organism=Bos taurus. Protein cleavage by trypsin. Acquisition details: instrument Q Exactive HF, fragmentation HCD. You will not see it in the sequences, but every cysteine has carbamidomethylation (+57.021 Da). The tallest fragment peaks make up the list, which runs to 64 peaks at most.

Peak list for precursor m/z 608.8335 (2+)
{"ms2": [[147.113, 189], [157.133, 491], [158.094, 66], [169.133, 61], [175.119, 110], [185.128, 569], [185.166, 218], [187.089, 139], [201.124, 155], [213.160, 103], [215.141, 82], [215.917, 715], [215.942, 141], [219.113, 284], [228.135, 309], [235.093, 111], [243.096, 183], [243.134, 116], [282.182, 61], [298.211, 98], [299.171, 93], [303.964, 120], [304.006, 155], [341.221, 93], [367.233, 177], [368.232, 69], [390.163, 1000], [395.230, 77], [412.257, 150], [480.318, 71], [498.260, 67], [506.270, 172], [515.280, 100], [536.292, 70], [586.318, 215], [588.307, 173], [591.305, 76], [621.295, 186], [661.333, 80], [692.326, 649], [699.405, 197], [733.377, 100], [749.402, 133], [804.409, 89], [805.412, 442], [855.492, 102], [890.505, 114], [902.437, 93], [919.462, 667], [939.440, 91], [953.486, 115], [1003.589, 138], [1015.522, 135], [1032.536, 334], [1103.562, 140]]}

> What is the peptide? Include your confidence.
* LALNIADDMLK (confident)

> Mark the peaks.
147.11,y1
506.27,y4
621.30,y5
692.33,y6
805.41,y7
919.46,y8
1032.54,y9
1103.56,y10
185.13,b2
298.21,b3
412.26,b4
902.44,y8-NH3
1015.52,y9-NH3
395.23,b4-NH3
157.13,a2
228.14,internal LN
299.17,internal ALN
341.22,internal LNI

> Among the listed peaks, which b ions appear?
b2, b3 and b4.

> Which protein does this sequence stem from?
2-amino-3-ketobutyrate coenzyme A ligase, mitochondrial (GCAT, Q0P5L8), residues 358 to 368.

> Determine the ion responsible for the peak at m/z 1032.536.
That's y9 at m/z 1032.536, in other words the last 9 residues (LNIADDMLK), charge 1+.